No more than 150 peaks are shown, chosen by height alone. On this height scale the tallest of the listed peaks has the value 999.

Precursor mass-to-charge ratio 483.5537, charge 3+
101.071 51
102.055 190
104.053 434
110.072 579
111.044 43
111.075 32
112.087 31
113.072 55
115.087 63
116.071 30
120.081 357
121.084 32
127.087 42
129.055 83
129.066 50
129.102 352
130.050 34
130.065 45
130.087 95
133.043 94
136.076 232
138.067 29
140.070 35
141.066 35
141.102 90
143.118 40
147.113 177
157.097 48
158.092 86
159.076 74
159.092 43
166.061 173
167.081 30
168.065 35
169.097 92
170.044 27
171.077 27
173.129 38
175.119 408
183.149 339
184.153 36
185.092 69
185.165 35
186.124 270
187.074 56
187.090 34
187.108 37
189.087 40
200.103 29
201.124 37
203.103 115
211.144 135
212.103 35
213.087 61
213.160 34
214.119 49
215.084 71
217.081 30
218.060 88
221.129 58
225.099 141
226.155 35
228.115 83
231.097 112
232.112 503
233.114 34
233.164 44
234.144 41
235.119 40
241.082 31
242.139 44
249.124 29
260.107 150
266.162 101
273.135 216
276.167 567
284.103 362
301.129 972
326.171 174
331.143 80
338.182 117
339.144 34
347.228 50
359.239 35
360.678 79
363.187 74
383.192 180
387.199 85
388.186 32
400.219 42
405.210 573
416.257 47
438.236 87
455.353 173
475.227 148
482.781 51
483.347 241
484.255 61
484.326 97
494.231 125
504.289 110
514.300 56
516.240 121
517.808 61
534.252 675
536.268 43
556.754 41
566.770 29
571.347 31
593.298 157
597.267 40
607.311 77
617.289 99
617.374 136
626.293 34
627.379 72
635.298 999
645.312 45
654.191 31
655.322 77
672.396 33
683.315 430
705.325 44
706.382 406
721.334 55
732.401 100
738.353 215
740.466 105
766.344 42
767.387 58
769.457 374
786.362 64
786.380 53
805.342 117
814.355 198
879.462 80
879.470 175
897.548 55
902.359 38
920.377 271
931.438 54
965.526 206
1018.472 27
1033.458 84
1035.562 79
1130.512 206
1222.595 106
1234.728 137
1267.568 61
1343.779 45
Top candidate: YHPLDGMTEETR, 99%
Error: -0.6 ppm | Explained intensity: 47% | Cleavages seen: 8 of 11 | Order not shown by the fragments: Y1-H2, P3-D5
Annotation: 102.055 imm(E) | 104.053 imm(M) | 110.072 imm(H) | 111.075 imm(H) M+1 | 112.087 imm(R-NH3) | 136.076 imm(Y) | 158.092 y1-NH3 | 175.119 y1 | 183.149 int(PL-CO) | 184.153 int(PL-CO) M+1 | 203.103 int(TE-CO) | 211.144 int(PL) | 213.087 int(TE-H2O) | 231.097 int(TE) | 235.119 int(HP) | 273.135 a2 | 276.167 y2 | 301.129 b2 | 326.171 int(PLD) | 383.192 int(PLDG) | 387.199 y3-H2O | 388.186 y3-NH3 | 405.210 y3 | 516.240 y4-H2O | 534.252 y4 | 617.289 y5-H2O | 626.293 b5 | 635.298 y5 | 655.322 a6 | 683.315 b6 | 766.344 y6 | 786.362 a7 | 814.355 b7 | 920.377 y8-H2O | 1033.458 y9-H2O | 1130.512 y10-H2O | 1267.568 y11-H2O

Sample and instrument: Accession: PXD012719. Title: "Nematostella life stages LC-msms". Organism of origin: Nematostella vectensis. Enzyme used for proteolysis: trypsin. MS used: Q Exactive. Where isotope peaks gave a fragment's charge, it was converted to its singly charged m/z.